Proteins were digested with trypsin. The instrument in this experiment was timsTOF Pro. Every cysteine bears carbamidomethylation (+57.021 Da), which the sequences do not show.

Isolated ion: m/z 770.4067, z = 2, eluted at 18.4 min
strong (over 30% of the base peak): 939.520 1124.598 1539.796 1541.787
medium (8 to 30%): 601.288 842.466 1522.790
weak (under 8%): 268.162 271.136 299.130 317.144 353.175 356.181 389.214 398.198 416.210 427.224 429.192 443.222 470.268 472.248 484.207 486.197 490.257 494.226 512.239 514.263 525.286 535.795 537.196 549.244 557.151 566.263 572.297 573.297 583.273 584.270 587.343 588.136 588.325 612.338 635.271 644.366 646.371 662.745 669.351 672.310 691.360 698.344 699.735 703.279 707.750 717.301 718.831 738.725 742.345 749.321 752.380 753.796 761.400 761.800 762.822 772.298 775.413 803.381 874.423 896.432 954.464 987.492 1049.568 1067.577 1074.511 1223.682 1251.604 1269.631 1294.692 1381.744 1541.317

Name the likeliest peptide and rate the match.
#1 SASAVGQPPTGTTLPR	confident

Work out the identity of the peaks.
587.343 -> y5, 644.366 -> y6, 842.466 -> y8, 939.520 -> y9, 470.268 -> y9^2, 1067.577 -> y10, 1124.598 -> y11, 1223.682 -> y12, 612.338 -> y12^2, 1294.692 -> y13, 1381.744 -> y14, 691.360 -> y14^2, 317.144 -> b4, 416.210 -> b5, 601.288 -> b7, 698.344 -> b8, 896.432 -> b10, 1049.568 -> y10-18, 525.286 -> y10-18^2, 299.130 -> b4-18, 398.198 -> b5-18, 583.273 -> b7-18, 584.270 -> b7-17, 1251.604 -> b14-17, 573.297 -> a7, 761.400 -> precursor-18^2, 1539.796 -> precursor

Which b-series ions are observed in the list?
b4, b5, b7, b8 and b10.

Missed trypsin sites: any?
Missed cleavages: none.

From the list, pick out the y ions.
y5, y6, y8, y9, y10, y11, y12, y13 and y14.

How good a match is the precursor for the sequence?
Error -4.2 ppm vs. calculated m/z 770.4099.